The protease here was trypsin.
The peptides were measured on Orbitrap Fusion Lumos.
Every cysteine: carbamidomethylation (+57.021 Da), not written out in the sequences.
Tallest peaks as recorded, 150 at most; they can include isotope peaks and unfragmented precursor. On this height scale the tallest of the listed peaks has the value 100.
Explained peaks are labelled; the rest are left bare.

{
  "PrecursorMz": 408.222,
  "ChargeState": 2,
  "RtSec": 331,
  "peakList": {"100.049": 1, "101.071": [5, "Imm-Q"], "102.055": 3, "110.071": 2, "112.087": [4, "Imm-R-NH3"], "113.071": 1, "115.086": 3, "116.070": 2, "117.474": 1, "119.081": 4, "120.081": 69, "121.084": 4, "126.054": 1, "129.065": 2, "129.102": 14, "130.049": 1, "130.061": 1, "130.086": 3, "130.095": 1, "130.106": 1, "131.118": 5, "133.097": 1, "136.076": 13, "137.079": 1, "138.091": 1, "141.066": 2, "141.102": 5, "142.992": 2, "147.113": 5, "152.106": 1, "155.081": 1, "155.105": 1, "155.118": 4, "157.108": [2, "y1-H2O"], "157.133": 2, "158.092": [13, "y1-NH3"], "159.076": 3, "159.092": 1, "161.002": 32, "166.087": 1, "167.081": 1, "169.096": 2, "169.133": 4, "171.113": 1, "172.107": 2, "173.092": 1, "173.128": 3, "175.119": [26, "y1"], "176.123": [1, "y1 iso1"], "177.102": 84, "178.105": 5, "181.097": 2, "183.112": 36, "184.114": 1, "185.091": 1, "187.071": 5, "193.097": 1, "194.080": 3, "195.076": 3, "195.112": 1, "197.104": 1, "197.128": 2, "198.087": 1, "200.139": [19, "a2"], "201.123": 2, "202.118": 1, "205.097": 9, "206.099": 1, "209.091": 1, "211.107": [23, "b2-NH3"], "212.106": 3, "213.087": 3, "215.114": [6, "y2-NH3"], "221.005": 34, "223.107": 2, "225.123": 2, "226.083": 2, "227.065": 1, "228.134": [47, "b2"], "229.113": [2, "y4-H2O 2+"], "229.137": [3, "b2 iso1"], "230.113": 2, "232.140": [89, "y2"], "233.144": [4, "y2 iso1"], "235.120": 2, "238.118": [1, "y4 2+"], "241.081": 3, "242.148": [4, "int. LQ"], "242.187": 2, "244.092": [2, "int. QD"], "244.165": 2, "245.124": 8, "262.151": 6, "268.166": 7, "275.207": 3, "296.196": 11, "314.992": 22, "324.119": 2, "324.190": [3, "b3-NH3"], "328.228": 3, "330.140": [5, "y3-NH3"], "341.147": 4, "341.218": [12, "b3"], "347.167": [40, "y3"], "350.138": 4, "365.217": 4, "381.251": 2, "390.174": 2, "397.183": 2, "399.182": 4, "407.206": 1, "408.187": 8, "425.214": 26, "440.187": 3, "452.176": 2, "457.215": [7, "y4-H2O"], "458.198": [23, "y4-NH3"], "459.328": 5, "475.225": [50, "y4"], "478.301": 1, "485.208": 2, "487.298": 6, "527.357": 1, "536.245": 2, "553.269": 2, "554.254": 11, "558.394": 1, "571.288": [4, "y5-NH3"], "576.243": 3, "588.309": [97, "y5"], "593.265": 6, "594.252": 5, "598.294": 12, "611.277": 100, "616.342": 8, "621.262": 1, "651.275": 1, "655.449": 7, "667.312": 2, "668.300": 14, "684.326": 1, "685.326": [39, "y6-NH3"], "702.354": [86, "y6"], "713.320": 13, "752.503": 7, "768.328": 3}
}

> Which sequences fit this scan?
#1 LNLQDGR: 0.99

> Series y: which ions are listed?
y1, y2, y3, y4, y5 and y6.

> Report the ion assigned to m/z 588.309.
m/z 588.309 is assigned as y5, that is, the last 5 residues (LQDGR), charge 1+.

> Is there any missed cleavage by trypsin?
Zero missed sites.